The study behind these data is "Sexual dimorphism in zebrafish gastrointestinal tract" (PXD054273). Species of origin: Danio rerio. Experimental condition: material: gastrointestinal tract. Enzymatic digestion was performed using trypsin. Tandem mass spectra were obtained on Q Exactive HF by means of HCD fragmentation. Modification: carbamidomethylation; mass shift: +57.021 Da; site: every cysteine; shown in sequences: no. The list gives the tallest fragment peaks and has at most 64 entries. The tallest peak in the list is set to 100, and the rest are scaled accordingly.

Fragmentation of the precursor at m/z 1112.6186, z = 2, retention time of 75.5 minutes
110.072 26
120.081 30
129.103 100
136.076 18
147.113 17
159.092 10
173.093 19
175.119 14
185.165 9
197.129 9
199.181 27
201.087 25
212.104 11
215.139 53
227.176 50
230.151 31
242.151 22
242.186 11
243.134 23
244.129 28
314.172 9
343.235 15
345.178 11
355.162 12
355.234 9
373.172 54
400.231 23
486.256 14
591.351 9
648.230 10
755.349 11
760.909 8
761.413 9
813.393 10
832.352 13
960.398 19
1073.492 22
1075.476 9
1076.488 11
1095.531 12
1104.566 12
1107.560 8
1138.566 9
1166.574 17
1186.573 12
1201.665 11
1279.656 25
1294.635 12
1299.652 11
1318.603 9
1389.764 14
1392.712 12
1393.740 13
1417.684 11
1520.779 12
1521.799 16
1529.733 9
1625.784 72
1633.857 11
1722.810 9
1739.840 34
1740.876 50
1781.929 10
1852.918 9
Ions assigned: y2 at 215.139, b2 at 227.176, imm(F) at 120.081, a2 at 199.181, b11 at 1279.656, imm(Y) at 136.076, b10 at 1166.574, y3 at 343.235, y5 at 591.351, LLQ internal at 355.234, b13^2+i at 761.413, y2-18 at 197.129, b13^2 at 760.909
Peptide: ILVDFDDKGYLLQIFTKPV - 0.90
Chemical formula: C107H166N22O29
Calculated mass: 2223.2191 Da
Precursor mass error: +1.6 ppm
Backbone bonds with an ion: 7 of 18
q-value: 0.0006
Observed mass: 2223.223 Da
Order taken from the database: V3-Y10, L12-Q13, F15-T16, P18-V19